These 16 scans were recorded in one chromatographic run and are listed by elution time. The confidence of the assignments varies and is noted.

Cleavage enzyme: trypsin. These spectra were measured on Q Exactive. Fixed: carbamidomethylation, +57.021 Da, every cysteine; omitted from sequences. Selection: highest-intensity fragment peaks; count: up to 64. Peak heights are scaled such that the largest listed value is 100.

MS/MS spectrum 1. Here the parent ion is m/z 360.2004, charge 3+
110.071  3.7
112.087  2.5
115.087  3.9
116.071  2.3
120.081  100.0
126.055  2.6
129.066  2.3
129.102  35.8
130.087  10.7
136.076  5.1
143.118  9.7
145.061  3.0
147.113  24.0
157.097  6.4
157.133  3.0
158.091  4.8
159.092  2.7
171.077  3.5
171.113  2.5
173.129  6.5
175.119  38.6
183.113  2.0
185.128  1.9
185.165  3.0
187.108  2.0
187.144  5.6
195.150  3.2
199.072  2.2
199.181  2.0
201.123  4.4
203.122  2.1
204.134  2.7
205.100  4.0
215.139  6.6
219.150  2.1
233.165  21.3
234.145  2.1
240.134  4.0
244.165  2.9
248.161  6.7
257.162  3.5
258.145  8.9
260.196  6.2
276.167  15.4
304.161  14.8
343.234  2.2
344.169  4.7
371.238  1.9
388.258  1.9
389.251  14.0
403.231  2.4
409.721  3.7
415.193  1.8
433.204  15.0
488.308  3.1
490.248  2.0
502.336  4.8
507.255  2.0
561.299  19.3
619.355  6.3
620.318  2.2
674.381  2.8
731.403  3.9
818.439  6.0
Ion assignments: nothing assigned
Sequence: unknown

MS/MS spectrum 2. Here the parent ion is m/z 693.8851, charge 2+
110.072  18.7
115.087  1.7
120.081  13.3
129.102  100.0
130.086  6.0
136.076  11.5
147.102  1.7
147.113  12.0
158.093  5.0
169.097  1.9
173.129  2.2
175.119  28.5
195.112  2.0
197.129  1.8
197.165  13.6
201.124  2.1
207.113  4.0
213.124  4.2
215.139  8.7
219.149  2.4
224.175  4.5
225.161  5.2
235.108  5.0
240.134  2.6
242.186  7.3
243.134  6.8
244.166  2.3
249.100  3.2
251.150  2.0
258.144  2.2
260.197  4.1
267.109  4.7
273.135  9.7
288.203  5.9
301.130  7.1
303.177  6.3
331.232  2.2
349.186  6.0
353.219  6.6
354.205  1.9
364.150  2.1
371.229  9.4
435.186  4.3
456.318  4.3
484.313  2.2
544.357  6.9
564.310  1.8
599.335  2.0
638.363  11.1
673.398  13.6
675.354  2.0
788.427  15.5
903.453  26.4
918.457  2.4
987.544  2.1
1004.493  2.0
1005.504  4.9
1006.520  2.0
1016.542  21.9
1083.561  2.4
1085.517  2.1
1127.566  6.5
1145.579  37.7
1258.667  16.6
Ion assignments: nothing assigned
Sequence: no reliable match

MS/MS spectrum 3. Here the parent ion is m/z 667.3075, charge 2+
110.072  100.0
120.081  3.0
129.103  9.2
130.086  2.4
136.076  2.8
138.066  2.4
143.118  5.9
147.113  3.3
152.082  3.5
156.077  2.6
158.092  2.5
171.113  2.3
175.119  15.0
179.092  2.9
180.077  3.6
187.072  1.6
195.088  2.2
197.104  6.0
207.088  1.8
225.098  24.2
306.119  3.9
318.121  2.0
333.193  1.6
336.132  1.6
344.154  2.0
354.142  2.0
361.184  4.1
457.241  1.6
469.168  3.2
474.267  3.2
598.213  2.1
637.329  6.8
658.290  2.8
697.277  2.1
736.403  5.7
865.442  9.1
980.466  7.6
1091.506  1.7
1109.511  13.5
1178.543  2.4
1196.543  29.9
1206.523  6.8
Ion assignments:
110.072 → immonium H
136.076 → immonium Y
143.118 → internal LG-CO
158.092 → y1-NH3+
171.113 → internal LG
175.119 → y1+
187.072 → internal GQ[Deamidated]
197.104 → a2+
207.088 → b2-H2O+
225.098 → b2+
336.132 → b3-H2O+
344.154 → y3-NH3+
354.142 → b3+
361.184 → y3+
457.241 → y4-NH3+
469.168 → b4+
474.267 → y4+
598.213 → b5+
637.329 → y5+
697.277 → b6+
736.403 → y6+
865.442 → y7+
980.466 → y8+
1091.506 → y9-H2O+
1109.511 → y9+
1178.543 → y10-H2O+
1196.543 → y10+
Sequence: HSEDEVYLGQ[Deamidated]R 98%
Modified residues: deamidation on Q10
Monoisotopic mass: 1332.5946 Da
Explained intensity: 83%
Bonds covered: 9 of 10
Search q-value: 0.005

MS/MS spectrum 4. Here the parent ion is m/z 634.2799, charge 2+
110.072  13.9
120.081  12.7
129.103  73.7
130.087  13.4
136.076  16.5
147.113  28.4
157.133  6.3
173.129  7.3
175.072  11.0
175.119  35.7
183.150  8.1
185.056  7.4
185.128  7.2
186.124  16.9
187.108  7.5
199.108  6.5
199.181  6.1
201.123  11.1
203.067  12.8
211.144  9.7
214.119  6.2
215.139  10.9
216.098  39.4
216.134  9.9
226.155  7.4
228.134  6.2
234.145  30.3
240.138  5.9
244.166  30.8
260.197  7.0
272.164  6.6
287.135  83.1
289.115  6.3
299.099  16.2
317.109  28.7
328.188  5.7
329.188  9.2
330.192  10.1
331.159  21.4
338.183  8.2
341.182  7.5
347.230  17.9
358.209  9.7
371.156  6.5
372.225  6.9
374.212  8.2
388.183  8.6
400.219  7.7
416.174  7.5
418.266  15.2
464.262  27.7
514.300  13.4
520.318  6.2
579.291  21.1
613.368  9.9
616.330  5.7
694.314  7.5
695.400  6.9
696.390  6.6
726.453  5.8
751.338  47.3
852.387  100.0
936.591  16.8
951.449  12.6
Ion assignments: nothing assigned
Sequence: unknown

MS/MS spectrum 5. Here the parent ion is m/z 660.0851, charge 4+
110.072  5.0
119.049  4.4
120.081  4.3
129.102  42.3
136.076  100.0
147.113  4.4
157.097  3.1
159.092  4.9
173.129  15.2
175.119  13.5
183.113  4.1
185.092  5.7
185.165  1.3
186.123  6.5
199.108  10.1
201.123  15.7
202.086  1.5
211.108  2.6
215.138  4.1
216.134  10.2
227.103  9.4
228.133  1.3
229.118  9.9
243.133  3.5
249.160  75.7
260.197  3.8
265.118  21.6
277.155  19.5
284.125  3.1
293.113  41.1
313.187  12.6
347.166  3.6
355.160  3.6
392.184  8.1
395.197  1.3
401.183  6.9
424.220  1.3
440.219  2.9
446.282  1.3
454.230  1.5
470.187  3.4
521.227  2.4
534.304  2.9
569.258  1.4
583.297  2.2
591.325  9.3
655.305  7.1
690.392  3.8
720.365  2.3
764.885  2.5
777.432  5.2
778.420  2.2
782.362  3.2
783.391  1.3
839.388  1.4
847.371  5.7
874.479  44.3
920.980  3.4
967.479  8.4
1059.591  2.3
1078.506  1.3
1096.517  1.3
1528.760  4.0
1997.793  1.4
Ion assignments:
129.102 → internal VG-CO
136.076 → immonium Y
157.097 → internal VG
175.119 → y1+
185.092 → internal PS
186.123 → internal GK
199.108 → internal EP-CO
215.138 → internal EI-CO
227.103 → internal EP
243.133 → internal EI
249.160 → a2+
265.118 → internal YE-CO
277.155 → b2+
293.113 → internal YE
313.187 → internal KPS
355.160 → internal PEQ
440.219 → b3+
470.187 → internal PEQD
534.304 → y4+
569.258 → b4+
591.325 → y5+
655.305 → internal PEQDGK
690.392 → y6+
764.885 → y14++
777.432 → y7+
874.479 → y8+
1059.591 → y10+
1528.760 → y14+
Sequence: YIYEIEPAKPEQDGKPSVGPVYR as its M+2 isotope 80%; YIYEIEPAKPEQ[Deamidated]DGKPSVGPVYR as its M+1 isotope 5%
The 1 Da shift has two readings: isotope or deamidation.

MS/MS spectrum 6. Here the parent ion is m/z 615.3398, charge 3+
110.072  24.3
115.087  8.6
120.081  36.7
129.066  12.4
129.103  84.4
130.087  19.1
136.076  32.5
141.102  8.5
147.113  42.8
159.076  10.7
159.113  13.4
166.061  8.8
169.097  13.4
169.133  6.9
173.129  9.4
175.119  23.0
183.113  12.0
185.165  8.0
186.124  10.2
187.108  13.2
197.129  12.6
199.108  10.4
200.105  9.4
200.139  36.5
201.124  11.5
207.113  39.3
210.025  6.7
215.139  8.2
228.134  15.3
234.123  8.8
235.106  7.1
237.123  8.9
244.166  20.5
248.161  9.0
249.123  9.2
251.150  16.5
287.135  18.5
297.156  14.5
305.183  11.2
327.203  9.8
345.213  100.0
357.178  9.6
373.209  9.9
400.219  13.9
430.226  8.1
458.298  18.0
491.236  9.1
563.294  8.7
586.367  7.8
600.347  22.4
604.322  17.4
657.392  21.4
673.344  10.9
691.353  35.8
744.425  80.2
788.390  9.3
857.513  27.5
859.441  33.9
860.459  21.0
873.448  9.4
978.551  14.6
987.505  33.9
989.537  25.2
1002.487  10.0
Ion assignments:
110.072 → immonium H
129.066 → b2+
129.103 → y1-H2O+
130.087 → y1-NH3+
147.113 → y1+
430.226 → b10++
491.236 → b6+
604.322 → b7+
673.344 → b8-H2O+
691.353 → b8+
859.441 → b10+
Sequence: AGPGAHLSPAEIVAQLPSK as its M+1 isotope 75%

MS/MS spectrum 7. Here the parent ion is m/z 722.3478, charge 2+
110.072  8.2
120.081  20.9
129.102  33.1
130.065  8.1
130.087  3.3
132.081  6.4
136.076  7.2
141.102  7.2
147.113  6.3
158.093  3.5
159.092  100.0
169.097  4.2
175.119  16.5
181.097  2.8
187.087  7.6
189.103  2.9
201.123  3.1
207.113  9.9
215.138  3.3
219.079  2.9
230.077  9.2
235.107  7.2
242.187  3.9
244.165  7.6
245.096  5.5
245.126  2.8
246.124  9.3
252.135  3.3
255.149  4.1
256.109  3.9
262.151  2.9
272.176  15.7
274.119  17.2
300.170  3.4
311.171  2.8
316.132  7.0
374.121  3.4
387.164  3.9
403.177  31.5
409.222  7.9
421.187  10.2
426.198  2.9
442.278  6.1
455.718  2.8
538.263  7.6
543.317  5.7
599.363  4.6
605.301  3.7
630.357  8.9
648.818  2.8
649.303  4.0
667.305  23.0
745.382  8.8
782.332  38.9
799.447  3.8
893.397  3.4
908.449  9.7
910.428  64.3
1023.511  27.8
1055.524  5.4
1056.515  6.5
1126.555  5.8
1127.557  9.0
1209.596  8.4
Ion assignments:
120.081 → immonium F
136.076 → immonium Y
141.102 → a2+
158.093 → y1-NH3+
169.097 → b2+
175.119 → y1+
387.164 → b4+
442.278 → y4+
543.317 → y5+
630.357 → y6+
745.382 → y7+
908.449 → y8+
1055.524 → y9+
Sequence: APMSFYDSTPLGR as its M+2 isotope 45%; APMSFYDSTPIGR as its M+2 isotope 45%
Mass alone cannot separate the I and L versions.

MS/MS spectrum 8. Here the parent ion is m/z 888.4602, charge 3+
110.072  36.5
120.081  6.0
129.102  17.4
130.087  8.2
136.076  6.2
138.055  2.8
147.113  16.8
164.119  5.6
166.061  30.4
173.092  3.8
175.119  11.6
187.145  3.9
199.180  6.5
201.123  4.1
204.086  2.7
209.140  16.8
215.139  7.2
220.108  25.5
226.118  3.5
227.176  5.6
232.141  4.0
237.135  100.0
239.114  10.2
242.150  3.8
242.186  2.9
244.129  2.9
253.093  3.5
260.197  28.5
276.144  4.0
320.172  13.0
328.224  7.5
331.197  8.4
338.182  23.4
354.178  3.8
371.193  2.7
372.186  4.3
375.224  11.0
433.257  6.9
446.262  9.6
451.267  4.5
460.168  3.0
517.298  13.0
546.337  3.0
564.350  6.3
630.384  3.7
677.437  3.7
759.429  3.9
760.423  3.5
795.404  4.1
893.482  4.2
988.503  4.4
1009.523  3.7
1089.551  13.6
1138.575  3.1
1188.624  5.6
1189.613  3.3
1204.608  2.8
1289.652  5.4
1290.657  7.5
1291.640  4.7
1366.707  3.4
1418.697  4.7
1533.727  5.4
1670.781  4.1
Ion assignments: nothing assigned
Sequence: no peptide assigned

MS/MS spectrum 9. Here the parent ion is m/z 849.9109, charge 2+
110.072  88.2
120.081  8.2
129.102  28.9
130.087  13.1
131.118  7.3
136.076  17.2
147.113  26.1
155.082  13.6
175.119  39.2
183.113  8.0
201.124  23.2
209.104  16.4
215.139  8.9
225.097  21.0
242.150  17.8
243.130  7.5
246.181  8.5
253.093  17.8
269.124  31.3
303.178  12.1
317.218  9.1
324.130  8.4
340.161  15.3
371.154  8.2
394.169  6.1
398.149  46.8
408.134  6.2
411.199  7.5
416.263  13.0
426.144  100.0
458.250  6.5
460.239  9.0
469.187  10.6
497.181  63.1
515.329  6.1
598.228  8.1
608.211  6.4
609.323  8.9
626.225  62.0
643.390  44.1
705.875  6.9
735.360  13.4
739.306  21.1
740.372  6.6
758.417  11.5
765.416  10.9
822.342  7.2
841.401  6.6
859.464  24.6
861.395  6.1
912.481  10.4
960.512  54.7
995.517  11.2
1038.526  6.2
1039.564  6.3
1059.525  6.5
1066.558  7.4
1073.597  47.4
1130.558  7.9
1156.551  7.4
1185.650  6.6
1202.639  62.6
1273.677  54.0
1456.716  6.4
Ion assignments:
120.081 → immonium F
129.102 → y1-H2O+
130.087 → y1-NH3+
136.076 → immonium Y
147.113 → y1+
201.124 → a2+
246.181 → y2+
317.218 → y3+
609.323 → y5+
735.360 → y14++
765.416 → y7+
912.481 → y8+
995.517 → y9-CH4SO+
1059.525 → y9+
1066.558 → y10-CH4SO+
1130.558 → y10+
Sequence: EVPGNAAM[Oxidation]FGVYEAVK as its M+1 isotope 85%; EVPGN[Deamidated]AAM[Oxidation]FGVYEAVK 5%
The 1 Da shift has two readings: isotope or deamidation.
Modified residues: oxidation on M8
Monoisotopic mass: 1696.8131 Da
Explained intensity: 17%
Bonds covered: 9 of 15
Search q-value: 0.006

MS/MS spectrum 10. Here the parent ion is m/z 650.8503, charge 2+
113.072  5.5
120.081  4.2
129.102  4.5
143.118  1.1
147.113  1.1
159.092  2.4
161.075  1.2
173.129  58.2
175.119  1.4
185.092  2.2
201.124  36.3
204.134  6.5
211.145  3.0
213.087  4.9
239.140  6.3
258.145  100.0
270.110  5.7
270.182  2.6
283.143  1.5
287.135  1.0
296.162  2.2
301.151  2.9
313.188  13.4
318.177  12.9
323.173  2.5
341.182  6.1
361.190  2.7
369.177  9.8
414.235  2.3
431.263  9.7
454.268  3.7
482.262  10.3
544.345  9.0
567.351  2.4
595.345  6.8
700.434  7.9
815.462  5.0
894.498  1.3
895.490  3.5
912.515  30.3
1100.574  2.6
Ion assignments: nothing assigned
Sequence: unassigned

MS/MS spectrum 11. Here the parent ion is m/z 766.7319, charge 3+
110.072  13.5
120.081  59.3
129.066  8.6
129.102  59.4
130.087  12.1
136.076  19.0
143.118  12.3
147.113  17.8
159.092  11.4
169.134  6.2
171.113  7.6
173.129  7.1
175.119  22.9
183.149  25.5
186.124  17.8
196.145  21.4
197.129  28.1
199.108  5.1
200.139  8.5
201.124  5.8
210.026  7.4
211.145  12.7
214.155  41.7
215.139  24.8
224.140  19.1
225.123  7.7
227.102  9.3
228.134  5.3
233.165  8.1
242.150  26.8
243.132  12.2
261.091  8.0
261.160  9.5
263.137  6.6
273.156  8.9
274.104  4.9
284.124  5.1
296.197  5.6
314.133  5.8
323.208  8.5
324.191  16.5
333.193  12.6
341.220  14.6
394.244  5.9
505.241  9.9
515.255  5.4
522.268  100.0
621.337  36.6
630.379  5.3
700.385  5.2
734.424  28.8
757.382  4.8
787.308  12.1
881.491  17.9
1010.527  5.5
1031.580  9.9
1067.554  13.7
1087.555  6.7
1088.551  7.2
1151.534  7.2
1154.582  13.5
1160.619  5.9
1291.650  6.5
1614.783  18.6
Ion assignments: nothing assigned
Sequence: no confident match

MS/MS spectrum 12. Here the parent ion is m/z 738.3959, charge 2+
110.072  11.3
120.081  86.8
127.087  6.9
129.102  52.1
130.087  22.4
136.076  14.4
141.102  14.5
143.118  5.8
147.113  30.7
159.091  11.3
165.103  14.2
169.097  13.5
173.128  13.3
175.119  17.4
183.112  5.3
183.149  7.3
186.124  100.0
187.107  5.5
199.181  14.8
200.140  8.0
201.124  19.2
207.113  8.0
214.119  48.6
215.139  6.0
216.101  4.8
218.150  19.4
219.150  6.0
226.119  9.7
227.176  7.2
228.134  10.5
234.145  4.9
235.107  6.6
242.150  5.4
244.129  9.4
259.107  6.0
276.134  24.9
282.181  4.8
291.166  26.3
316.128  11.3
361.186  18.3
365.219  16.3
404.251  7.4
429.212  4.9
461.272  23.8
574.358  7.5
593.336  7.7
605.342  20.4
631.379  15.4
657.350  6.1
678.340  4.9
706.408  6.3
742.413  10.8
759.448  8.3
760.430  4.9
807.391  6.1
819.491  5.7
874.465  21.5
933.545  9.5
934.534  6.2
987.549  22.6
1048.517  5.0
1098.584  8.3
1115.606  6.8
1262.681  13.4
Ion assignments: nothing assigned
Sequence: unknown

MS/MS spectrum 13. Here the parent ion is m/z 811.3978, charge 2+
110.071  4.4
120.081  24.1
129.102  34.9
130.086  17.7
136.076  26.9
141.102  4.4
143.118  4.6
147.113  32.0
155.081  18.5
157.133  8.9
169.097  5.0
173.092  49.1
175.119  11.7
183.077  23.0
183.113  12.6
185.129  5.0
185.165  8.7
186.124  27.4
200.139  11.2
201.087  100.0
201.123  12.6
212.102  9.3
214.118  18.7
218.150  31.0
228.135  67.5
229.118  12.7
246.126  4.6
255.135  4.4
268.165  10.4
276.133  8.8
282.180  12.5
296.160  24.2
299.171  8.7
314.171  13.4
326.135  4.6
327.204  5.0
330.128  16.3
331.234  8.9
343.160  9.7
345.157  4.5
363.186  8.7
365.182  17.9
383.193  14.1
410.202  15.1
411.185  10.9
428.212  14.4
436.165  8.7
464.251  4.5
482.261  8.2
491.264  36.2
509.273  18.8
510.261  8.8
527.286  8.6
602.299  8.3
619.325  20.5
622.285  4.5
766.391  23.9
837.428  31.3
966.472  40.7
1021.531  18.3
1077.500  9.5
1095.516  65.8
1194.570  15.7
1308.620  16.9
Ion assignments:
120.081 → immonium F
129.102 → y1-H2O+
130.086 → y1-NH3+
147.113 → y1+
157.133 → internal IA-CO
173.092 → a2+
183.077 → b2-H2O+
185.129 → internal IA
186.124 → internal NV-CO
200.139 → y2-H2O+
201.087 → b2+
201.123 → y2-NH3+
214.118 → internal NV
218.150 → y2+
228.135 → internal LN
229.118 → internal VE
276.133 → internal FQ
296.160 → b3-H2O+
314.171 → b3+
327.204 → internal LNV
330.128 → internal EEA
331.234 → y3+
343.160 → internal NVE
345.157 → internal CIA
410.202 → b4-H2O+
411.185 → b4-NH3+
428.212 → b4+
436.165 → internal FQC
491.264 → y4+
509.273 → b5-H2O+
510.261 → b5-NH3+
527.286 → b5+
602.299 → y5-NH3+
619.325 → y5+
766.391 → y6+
837.428 → y7+
966.472 → y8+
1077.500 → y9-H2O+
1095.516 → y9+
1308.620 → y11+
Sequence: E[Methyl]GLNVEEAFQCIAK 90%
Modified residues: methylation on E1
Monoisotopic mass: 1620.7818 Da
Explained intensity: 79%
Bonds covered: 12 of 13
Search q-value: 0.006

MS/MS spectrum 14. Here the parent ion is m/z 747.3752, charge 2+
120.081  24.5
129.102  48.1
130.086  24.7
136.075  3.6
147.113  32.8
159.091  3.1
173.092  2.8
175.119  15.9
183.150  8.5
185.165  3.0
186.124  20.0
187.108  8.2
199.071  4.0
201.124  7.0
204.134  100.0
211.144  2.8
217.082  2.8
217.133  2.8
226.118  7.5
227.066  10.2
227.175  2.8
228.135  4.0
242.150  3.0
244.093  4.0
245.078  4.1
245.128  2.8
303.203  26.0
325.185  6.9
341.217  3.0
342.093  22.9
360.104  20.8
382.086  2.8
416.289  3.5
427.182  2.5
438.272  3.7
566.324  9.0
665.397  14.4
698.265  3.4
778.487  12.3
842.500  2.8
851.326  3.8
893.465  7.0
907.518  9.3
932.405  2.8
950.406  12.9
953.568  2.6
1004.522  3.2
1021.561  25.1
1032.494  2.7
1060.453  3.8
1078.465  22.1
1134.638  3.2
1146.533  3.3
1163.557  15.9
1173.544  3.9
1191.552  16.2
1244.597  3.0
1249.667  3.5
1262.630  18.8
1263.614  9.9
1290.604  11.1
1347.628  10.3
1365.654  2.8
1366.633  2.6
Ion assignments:
129.102 → y1-H2O+
130.086 → y1-NH3+
147.113 → y1+
186.124 → y2-H2O+
187.108 → y2-NH3+
204.134 → y2+
217.082 → a2+
227.066 → b2-H2O+
228.135 → internal LN
242.150 → internal QL
245.078 → b2+
303.203 → y3+
341.217 → internal IVQ
342.093 → b3-H2O+
360.104 → b3+
416.289 → y4+
851.326 → b7+
907.518 → y8+
932.405 → b8-H2O+
950.406 → b8+
1004.522 → y9-NH3+
1021.561 → y9+
1060.453 → b9-H2O+
1078.465 → b9+
1134.638 → y10+
1163.557 → a10+
1173.544 → b10-H2O+
1191.552 → b10+
1249.667 → y11+
1262.630 → a11+
1290.604 → b11+
1347.628 → b12+
Sequence: EDDLNEIVQLVGK and a sodium ion in place of a proton (+21.982 Da), position not fixed by the fragments 90%

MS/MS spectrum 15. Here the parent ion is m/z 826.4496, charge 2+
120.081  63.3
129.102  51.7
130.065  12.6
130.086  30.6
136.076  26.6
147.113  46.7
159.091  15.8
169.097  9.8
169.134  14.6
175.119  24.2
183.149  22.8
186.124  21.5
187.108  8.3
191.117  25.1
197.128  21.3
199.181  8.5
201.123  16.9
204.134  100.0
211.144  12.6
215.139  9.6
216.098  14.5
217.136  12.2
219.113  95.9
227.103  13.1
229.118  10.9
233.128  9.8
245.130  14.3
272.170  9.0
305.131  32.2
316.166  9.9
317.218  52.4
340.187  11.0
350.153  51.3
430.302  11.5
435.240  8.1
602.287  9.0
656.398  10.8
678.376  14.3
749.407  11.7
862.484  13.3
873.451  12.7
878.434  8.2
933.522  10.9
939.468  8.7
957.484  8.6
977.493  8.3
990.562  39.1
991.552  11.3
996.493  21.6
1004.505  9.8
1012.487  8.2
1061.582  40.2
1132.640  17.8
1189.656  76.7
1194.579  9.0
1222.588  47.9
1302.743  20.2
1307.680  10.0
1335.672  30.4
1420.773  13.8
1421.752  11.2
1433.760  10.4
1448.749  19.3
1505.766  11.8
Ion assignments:
120.081 → immonium F
129.102 → y1-H2O+
130.086 → y1-NH3+
147.113 → y1+
169.097 → internal AP
186.124 → y2-H2O+
187.108 → y2-NH3+
191.117 → a2+
204.134 → y2+
217.136 → internal ML-CO
219.113 → b2+
245.130 → internal ML
317.218 → y3+
350.153 → b3+
430.302 → y4+
678.376 → y6+
749.407 → y7+
933.522 → y9+
990.562 → y10+
1061.582 → y11+
1132.640 → y12+
1189.656 → y13+
1222.588 → b13+
1302.743 → y14+
1307.680 → a14+
1335.672 → b14+
1433.760 → y15+
1448.749 → b15+
1505.766 → b16+
Sequence: FAMLGAAGAIAPEILGK with a sodium ion in place of a proton (+21.982 Da) (unlocalised) 90%

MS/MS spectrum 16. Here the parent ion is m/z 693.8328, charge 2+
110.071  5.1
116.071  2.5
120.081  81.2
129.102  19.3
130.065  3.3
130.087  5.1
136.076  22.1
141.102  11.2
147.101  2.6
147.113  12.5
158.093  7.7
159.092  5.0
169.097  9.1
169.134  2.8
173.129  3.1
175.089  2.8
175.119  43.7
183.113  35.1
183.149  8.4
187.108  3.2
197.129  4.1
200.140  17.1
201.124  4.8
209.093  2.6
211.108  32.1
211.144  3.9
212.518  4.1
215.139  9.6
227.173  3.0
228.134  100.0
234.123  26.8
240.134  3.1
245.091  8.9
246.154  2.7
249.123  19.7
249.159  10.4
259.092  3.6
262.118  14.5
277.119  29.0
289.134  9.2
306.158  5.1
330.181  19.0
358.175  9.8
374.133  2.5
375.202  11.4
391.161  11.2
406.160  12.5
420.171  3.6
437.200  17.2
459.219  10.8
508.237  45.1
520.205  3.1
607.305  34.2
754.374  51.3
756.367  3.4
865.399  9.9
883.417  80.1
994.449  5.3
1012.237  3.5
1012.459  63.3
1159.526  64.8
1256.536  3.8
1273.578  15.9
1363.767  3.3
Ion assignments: nothing assigned
Sequence: unknown